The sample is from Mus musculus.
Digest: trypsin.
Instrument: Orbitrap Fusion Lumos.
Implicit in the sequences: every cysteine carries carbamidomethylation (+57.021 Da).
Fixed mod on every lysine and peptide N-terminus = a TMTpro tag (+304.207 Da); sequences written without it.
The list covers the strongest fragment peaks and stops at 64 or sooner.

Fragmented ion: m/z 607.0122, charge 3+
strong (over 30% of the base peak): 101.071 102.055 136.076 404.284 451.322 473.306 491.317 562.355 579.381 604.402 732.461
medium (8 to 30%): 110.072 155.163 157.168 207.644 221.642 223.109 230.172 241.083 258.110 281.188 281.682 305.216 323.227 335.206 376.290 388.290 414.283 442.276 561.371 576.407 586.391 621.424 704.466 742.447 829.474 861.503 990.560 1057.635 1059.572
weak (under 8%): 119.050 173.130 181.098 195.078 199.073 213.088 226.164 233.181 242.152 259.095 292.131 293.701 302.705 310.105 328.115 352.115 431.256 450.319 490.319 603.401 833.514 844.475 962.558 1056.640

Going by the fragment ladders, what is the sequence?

The uncharged mass of the precursor at m/z 607.0122 (3+) is 1818.015 Da.

y ladder as read from the C-terminus, with water plus a proton (19.018) as the base:
y1 451.322: +432.304 = K(+304.21)
y2 579.381: +128.059 = Q
y3 742.447: +163.066 = Y
y4 829.474: +87.027 = S
From the last y ion up to MH+: 989.55 = a gap that this step does not resolve

b ions read from the N-terminal end; the starting point is a proton (1.007):
b1 404.284: +403.277 = V with the terminal +304.21
b2 491.317: +87.033 = S
b3 604.402: +113.085 = L/I
b4 732.461: +128.059 = Q
b5 861.503: +129.042 = E

From b 861.503, y 829.474 and the neutral mass: 129.05 = E

The peptide matched here is VSLQEESYQK; its mass is calculated as 1818.002 Da. The steps do not tell L from I, so the letters chosen there are not shown by the ladders.

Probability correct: 99%
Fragment assignments: 451.322 [y1 +K], 226.164 [y1++], 579.381 [y2 +Q], 742.447 [y3 +Y], 829.474 [y4 +S], 404.284 [b1 +V], 491.317 [b2 +S], 604.402 [b3 +L], 732.461 [b4 +Q], 861.503 [b5 +E], 561.371 [y2-H2O], 562.355 [y2-NH3], 281.682 [y2-NH3++], 473.306 [b2-H2O], 586.391 [b3-H2O], 844.475 [b5-NH3], 1059.572 [b7-H2O], 376.290 [a1], 576.407 [a3], 704.466 [a4], 833.514 [a5], 241.083 [int(EE-H2O)], 242.152 [int(LQ)], 258.110 [int(QE)], 259.095 [int(EE)], 292.131 [int(YQ)], 101.071 [imm(Q)], 102.055 [imm(E)], 136.076 [imm(Y)], 305.216 [intact tag]